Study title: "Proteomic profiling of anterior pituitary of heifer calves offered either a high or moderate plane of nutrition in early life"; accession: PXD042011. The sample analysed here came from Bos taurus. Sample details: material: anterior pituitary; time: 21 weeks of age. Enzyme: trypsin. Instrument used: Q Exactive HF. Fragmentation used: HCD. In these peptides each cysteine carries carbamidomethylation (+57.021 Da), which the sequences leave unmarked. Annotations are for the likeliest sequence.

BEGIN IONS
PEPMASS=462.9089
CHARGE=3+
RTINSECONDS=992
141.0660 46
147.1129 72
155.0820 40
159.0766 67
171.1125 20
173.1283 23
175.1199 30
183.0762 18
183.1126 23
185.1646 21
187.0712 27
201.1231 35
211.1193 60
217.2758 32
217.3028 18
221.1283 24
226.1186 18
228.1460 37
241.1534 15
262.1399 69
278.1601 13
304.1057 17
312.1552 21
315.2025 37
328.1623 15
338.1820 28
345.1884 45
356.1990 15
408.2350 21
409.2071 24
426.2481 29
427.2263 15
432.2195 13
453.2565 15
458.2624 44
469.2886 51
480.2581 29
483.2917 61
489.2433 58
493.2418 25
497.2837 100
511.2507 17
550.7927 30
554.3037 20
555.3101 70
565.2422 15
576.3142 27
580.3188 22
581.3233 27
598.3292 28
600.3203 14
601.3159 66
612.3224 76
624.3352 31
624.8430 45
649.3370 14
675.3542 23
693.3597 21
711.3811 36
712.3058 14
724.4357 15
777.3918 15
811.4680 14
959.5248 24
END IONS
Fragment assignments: y1+ +K (147.11), y2+ +D (262.14), y5+ +GHR (612.32), y6++ +V (356.20), y8++ +TF (480.26), b2-NH3+ (183.08), b5-H2O+ (511.25)
Potential peptides:
1. QAEVTFVGHRDK (secure, 99%)
PTMs: none
Mass error: -0.2 ppm
Bonds covered: 5 of 11
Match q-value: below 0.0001
Protein: Nidogen-1 (NID1, A6QNS6)
Position in protein: 516-527
Neutral mass: 1385.705 Da
Residues the ladder does not order: Q1-V4, T5-F6, G8-R10